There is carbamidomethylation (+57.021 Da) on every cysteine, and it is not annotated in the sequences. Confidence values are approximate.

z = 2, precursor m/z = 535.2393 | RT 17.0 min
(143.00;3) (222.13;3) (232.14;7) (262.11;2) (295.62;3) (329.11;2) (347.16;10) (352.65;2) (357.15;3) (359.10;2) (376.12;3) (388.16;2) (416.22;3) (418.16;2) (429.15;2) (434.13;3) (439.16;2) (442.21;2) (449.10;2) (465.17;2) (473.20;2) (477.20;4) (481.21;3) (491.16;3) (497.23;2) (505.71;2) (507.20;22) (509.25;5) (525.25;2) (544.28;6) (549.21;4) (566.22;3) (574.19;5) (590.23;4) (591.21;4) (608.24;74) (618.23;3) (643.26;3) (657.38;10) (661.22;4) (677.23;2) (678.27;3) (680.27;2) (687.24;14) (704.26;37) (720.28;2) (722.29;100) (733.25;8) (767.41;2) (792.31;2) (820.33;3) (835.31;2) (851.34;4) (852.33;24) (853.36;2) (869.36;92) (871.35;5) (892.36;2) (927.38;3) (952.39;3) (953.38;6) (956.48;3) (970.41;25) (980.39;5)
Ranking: {"VTFNTCDGR": "very high"}
Modified residues: only the fixed ones
Elemental formula: C43H68N14O16S
Precursor mass error: -1.7 ppm
Intensity explained: 69%
Cleavages seen: 7 of 8
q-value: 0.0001
Residues the ladder does not order: G8-R9
Peak identities: y2+ at 232.14 | y5-H2O++ at 295.62 | y3+ at 347.16 | y6-H2O++ at 352.65 | internal-NTC at 376.12 | internal-TCDG at 434.13 | y8-NH3++ at 477.20 | internal-NTCD at 491.16 | y4+ at 507.20 | y5-H2O+ at 590.23 | y5-NH3+ at 591.21 | y5+ at 608.24 | y6+ at 722.29 | b7-H2O+ at 820.33 | y7-H2O+ at 851.34 | y7-NH3+ at 852.33 | y7+ at 869.36 | y8-H2O+ at 952.39 | y8-NH3+ at 953.38 | y8+ at 970.41

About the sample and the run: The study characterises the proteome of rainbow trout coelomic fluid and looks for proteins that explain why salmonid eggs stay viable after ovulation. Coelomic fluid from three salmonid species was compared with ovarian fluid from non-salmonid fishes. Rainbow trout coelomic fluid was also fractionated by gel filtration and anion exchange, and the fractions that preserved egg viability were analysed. Enzyme: trypsin. Instrument: timsTOF Pro.